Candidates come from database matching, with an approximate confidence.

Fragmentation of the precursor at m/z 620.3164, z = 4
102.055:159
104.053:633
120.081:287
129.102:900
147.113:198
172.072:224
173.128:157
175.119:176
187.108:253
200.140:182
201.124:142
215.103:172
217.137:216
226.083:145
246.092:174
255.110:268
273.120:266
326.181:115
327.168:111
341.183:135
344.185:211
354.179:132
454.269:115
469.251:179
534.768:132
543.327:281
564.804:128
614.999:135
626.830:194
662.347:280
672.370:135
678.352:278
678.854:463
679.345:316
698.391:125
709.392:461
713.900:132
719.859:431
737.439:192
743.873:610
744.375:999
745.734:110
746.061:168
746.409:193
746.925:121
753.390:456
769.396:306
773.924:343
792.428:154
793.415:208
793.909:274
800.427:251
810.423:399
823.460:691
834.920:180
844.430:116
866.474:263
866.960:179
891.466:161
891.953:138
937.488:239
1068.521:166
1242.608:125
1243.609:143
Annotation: 175.119: y1 +R | 543.327: y5 | 672.370: y6 +E | 800.427: y7 +Q | 937.488: y8 +H | 469.251: y8^2 | 1068.521: y9 +M | 534.768: y9^2 | 626.830: y11^2 +AL | 662.347: y12^2 +A | 719.859: y13^2 +D | 769.396: y14^2 +V | 834.920: y15^2 +M | 891.466: y16^2 +I | 745.734: y20^3 | 226.083: b2-18 | 679.345: b6-18 | 792.428: b7-18 | 793.415: b7-17 | 102.055: a1 | 341.183: int(PDK) | 454.269: int(PDKI) | 698.391: int(PDKIIM) | 104.053: immonium M
Likeliest peptide: ENPDKIIMVDAALMHQEPGTLR
Certainty: 99%
Lower-ranked matches: none close
Modified residues: none
Elemental formula: C106H176N30O34S2
Explained intensity: 32%
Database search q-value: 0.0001
Taxon: Methanococcus maripaludis
Precursor neutral mass: 2477.236 Da
Apparently also in the isolation window: GNTVMIDNFLGEKYTR/3 at m/z 619.98, with 172.072: b2 | 273.120: b3 | 753.390: y6 | 866.474: y7 | 1242.608: y10

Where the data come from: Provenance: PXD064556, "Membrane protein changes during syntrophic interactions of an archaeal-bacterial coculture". The study covers Nitratidesulfovibrio vulgaris str. Hildenborough and Methanococcus maripaludis S2. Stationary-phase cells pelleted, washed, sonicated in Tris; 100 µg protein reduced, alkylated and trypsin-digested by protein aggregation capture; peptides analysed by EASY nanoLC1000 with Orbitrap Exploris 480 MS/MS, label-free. Conditions of this sample: treatment: monoculture; material: whole cells; medium: CCMA medium, anaerobic, 37 °C; time: stationary phase. Digestion of the proteins employed trypsin. Spectra were acquired by HCD fragmentation; the instrument was Orbitrap Exploris 480.